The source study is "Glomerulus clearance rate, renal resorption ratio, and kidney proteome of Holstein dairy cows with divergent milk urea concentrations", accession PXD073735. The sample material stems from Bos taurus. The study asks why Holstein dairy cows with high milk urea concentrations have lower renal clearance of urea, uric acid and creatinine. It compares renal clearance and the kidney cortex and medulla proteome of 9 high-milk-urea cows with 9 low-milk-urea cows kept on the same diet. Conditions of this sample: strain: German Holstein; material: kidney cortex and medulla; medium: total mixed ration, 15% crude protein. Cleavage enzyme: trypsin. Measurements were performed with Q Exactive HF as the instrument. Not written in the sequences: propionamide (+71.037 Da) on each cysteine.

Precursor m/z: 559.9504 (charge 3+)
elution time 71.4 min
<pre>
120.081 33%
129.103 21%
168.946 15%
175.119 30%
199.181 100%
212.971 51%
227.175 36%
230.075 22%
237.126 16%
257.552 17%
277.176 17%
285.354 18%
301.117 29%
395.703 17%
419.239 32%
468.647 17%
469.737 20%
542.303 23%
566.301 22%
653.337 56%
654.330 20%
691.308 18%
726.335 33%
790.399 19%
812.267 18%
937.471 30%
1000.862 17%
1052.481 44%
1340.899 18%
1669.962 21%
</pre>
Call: LLANDVDFHSFPFR (99%)
PTMs: none
Chemical formula: C79H112N20O21
Theoretical neutral mass: 1676.8311 Da
Precursor mass error: -1.0 ppm
Share of listed intensity explained: 57%
From protein: Carnitine O-palmitoyltransferase 1, muscle isoform (CPT1A, A0A3Q1M507)
Organism: Bos taurus
Observed mass: 1676.829 Da
Residues whose order the peaks leave open: A3-V6, P12-F13
Peak labels: a2 at 199.181 | y5 at 653.337 | y8 at 1052.481 | b2 at 227.175 | imm(F) at 120.081 | y12^2 at 726.335 | y3 at 419.239 | y7 at 937.471 | y1 at 175.119 | y4 at 566.301 | internal ND at 230.075 | y6 at 790.399 | y6^2 at 395.703